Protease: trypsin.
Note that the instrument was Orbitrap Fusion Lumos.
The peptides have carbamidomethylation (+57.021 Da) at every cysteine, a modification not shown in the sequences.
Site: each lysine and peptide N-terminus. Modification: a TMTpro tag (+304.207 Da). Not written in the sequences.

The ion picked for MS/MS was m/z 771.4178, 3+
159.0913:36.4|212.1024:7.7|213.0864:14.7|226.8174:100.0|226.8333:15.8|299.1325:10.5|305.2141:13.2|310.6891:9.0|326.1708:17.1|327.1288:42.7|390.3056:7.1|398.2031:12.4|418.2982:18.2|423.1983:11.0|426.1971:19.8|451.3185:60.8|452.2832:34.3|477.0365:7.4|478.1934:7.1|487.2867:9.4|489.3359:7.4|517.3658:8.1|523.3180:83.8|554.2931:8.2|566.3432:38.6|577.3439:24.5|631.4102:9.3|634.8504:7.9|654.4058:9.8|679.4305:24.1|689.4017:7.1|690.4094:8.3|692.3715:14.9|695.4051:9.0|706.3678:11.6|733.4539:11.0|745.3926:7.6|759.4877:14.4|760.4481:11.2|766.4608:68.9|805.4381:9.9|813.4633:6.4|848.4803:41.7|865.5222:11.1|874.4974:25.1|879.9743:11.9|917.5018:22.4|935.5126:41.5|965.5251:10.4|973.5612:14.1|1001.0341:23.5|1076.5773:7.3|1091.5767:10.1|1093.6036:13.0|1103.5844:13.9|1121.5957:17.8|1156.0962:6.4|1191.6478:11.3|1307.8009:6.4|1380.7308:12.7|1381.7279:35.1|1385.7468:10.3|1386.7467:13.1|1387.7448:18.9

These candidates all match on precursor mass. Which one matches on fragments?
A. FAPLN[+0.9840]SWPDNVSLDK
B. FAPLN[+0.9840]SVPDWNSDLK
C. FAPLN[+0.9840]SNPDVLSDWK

Choose A, FAPLN[+0.9840]SWPDNVSLDK.

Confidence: 0.99
Peak assignments:
523.3180,b2
766.4608,y4
451.3185,y1
327.1288,internal PDN
848.4803,b5
935.5126,b6
566.3432,y2
159.0913,W immonium
452.2832,b1
679.4305,y3
917.5018,b6-H2O
426.1971,internal PDNV
1121.5957,b7
326.1708,internal PLN[+0.9840]
213.0864,internal PD
1103.5844,b7-H2O
305.2141,tag ion
1093.6036,a7
1191.6478,y8
865.5222,y5
733.4539,b4
1076.5773,y7-H2O